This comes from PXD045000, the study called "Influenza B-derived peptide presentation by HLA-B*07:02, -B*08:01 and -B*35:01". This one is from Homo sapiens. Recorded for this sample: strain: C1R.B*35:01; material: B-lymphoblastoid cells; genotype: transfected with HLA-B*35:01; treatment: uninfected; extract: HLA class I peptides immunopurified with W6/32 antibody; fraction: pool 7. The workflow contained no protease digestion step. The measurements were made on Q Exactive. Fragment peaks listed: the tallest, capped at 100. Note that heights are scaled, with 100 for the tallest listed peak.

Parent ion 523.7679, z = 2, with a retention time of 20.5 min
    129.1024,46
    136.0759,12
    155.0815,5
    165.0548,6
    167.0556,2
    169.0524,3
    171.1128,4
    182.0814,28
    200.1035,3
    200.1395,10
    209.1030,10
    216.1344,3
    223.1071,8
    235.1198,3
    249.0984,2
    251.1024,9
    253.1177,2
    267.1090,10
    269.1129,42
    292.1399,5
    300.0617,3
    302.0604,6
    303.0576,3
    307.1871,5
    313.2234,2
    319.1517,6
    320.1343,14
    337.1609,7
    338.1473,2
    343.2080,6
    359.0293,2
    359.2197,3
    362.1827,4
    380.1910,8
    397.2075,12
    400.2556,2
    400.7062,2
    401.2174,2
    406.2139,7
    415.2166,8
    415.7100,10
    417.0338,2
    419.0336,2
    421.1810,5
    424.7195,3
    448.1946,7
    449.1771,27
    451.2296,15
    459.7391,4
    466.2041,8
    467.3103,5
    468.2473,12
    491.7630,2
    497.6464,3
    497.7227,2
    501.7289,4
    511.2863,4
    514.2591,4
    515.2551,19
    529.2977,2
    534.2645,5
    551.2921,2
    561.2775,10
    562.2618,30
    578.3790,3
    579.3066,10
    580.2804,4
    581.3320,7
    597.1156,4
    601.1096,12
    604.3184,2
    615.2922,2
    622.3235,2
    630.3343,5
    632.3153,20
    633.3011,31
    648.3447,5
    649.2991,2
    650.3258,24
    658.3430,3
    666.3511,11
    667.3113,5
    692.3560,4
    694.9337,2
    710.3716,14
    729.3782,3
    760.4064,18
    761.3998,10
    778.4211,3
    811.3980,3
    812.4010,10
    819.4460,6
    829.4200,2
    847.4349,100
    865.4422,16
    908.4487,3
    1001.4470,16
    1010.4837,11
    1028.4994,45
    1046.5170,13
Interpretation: QAHELAKSY
Certainty: 99%
PTMs: none
Cleavages seen: 8 of 8
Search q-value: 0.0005
Protein: GTPase NRas (NRAS, P01111)
Position in protein: 129-137
Precursor neutral mass: 1045.521 Da
Ions assigned:
136.0759: imm(Y)
182.0814: y1
200.1035: b2
200.1395: internal AK
209.1030: internal AH
216.1344: internal KS
249.0984: internal HE-18
251.1024: y2-18
267.1090: internal HE
269.1129: y2
313.2234: internal LAK
319.1517: b3-18
320.1343: b3-17
337.1609: b3
338.1473: internal AHE
362.1827: internal HEL-18
380.1910: internal HEL
397.2075: y3
400.2556: internal LAKS
415.2166: y7-18^2+
415.7100: y7-17^2+
424.7195: b8-17^2+
448.1946: b4-18
449.1771: b4-17
451.2296: y8-17^2+
459.7391: y8^2+
466.2041: b4
468.2473: y4
515.2551: precursor-17^2+
561.2775: b5-18
562.2618: b5-17
581.3320: y5
632.3153: b6-18
633.3011: b6-17
650.3258: b6
692.3560: y6-18
710.3716: y6
760.4064: b7-18
761.3998: b7-17
778.4211: b7
829.4200: y7-18
847.4349: y7
865.4422: b8